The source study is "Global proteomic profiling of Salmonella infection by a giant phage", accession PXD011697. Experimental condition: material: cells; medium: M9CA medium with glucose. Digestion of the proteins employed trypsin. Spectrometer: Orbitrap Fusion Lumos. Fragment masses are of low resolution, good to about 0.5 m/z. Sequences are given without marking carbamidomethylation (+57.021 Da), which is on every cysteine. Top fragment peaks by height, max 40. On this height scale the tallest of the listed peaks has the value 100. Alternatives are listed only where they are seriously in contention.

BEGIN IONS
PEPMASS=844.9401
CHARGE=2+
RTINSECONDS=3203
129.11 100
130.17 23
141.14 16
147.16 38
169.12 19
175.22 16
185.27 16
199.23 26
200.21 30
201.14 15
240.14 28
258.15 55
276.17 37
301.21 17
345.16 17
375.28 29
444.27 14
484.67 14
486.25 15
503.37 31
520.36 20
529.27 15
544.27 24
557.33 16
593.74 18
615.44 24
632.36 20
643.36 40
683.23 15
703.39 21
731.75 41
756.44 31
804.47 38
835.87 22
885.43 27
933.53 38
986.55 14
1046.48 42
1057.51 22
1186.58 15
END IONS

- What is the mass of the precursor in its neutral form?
  Neutral mass: 1687.866 Da; formula: (m/z − 1.00728) × 2.

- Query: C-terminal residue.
  Lysine, written K.

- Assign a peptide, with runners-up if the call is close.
  1. KATGGEVLETAEQVEK, 99%

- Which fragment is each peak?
  y1-H2O+ at 129.11; y1+ at 147.16; b2+ at 200.21; y2-H2O+ at 258.15; y2+ at 276.17; b3+ at 301.21; y3+ at 375.28; y4-NH3+ at 486.25; y4+ at 503.37; b11++ at 529.27; b6+ at 544.27; a7+ at 615.44; y5+ at 632.36; b7+ at 643.36; y6+ at 703.39; b8+ at 756.44; y7+ at 804.47; precursor-H2O++ at 835.87; b9+ at 885.43; y8+ at 933.53; b10+ at 986.55; y9+ at 1046.48; b11+ at 1057.51; b12+ at 1186.58

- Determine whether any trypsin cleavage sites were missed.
  It contains 1, located after K1.

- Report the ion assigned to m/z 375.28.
  m/z 375.28 is labelled y3+, which refers to the last 3 residues (VEK), charge 1+.

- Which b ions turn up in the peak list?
  b2, b3, b6, b7, b8, b9, b10, b11 and b12.

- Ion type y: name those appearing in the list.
  y1, y2, y3, y4, y5, y6, y7, y8 and y9.